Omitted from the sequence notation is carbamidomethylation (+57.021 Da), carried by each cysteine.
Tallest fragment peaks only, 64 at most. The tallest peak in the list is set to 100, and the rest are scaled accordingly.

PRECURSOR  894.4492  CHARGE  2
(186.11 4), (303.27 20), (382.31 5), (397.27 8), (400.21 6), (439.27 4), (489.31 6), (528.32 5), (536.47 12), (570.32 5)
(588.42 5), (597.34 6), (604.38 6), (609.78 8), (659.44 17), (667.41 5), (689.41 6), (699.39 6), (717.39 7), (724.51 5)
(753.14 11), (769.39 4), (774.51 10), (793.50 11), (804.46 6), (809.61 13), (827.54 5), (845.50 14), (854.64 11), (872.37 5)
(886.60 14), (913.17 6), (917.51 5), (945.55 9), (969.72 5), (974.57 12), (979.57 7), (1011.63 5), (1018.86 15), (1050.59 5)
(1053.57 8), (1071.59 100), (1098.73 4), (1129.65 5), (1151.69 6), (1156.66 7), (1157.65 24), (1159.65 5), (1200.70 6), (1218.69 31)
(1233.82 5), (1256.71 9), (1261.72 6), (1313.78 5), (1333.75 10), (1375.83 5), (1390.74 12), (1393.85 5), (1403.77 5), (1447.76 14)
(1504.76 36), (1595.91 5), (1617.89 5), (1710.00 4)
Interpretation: GLLGGGDFPEADAVADKR (0.99)
Modifications: none
Theoretical neutral mass: 1786.8850 Da
Precursor mass error: -0.6 ppm
Matched intensity: 62%
Bonds covered: 14 of 17
Precursor neutral mass: 1786.884 Da
Stretches of unproven order: G1-L2, A15-D16, K17-R18
Explained peaks:
y2 303.27
y4 489.31
y5 588.42
y6 659.44
y7 774.51
y8 845.50
y9 974.57
y10 1071.59
y10²⁺ 536.47
y11 1218.69
y11²⁺ 609.78
y12 1333.75
y12²⁺ 667.41
y13 1390.74
y14 1447.76
y14²⁺ 724.51
y15 1504.76
y15²⁺ 753.14
y16 1617.89
y16²⁺ 809.61
b7 570.32
b8 717.39
b12 1129.65
y3-H2O 400.21
y8-H2O 827.54
y10-H2O 1053.57
b8-H2O 699.39
b17-H2O 1595.91
a8 689.41

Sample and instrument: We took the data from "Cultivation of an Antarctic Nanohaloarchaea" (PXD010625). Sample details: run type: fraction series; organism: Candidatus Nanohaloarchaeum antarcticus with Halorubrum lacusprofundi (enrichment co-culture); material: cells (whole cell protein extract); extract: SDS-PAGE gel slice, in-gel trypsin digest; fraction: gel slice 52-95 kDa. Digested with trypsin. Note that the instrument was Orbitrap Fusion Lumos. Fragments were measured at unit resolution, so match them within 0.5 m/z.